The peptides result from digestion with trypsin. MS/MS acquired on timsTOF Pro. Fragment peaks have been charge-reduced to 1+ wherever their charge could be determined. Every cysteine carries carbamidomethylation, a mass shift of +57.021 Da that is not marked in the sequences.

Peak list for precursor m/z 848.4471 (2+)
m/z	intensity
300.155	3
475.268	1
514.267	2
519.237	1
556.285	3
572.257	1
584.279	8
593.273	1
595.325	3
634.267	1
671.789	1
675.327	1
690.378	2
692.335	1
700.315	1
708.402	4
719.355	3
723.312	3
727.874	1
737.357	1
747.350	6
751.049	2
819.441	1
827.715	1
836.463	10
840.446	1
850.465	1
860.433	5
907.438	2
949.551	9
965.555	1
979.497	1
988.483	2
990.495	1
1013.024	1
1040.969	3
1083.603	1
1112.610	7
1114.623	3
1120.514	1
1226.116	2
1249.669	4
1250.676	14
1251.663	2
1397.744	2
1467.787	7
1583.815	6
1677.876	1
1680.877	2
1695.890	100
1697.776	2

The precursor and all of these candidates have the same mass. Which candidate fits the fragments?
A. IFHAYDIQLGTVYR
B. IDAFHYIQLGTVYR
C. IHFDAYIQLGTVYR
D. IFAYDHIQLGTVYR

Chosen: B (IDAFHYIQLGTVYR). b and y ions that find a matching peak: 8 for A, 13 for B, 10 for C and 8 for D.

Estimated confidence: 99%
Matched peaks: 300.16 b3; 475.27 y8^2+; 519.24 int AFHY; 556.29 a5; 584.28 b5; 595.33 y5; 708.40 y6; 719.36 a6; 747.35 b6; 819.44 y7-NH3; 836.46 y7; 860.43 b7; 949.55 y8; 988.48 b8; 1112.61 y9; 1249.67 y10; 1467.79 y12; 1695.89 precursor